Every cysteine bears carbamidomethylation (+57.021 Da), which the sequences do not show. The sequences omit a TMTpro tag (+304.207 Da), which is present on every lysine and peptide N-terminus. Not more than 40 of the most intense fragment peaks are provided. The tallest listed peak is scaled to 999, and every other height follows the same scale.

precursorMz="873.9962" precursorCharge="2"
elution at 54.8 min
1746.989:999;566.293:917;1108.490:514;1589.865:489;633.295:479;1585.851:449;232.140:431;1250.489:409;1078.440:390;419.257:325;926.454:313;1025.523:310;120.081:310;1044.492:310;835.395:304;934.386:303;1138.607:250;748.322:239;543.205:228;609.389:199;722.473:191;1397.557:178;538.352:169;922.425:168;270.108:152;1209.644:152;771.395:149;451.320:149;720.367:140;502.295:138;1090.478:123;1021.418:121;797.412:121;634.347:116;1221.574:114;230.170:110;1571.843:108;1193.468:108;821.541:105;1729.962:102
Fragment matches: y1 +K 451.320; y2 +S 538.352; y3 +A 609.389; y4 +L 722.473; y5 +V 821.541; b1 +N 419.257; b3 +TN 634.347; b4 +Y 797.412; b5 +E 926.454; b6 +V 1025.523; b7 +L 1138.607; b8 +A 1209.644; b2-H2O 502.295; precursor 1746.989
Proposed peptide: NTNYEVLASK (secure)
Mods: only the fixed ones
Elemental formula: C65[13C]14H129N15[15N]4O24
Monoisotopic mass: 1745.9809 Da
Share of listed intensity explained: 33%
Cleavages seen: 8 of 9
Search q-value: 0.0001
Precursor neutral mass: 1745.978 Da
Stretches of unproven order: T2-N3

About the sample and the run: Sample: Rattus norvegicus. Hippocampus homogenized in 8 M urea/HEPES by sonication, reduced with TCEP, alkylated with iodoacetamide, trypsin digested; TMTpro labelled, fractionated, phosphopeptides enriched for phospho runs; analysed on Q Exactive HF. Recorded for this sample: material: hippocampus; time: aged (70 weeks old at start); tmt mix: ethanol gavage and water gavage rats; fraction: 3. Protease: trypsin. Recorded on Q Exactive HF.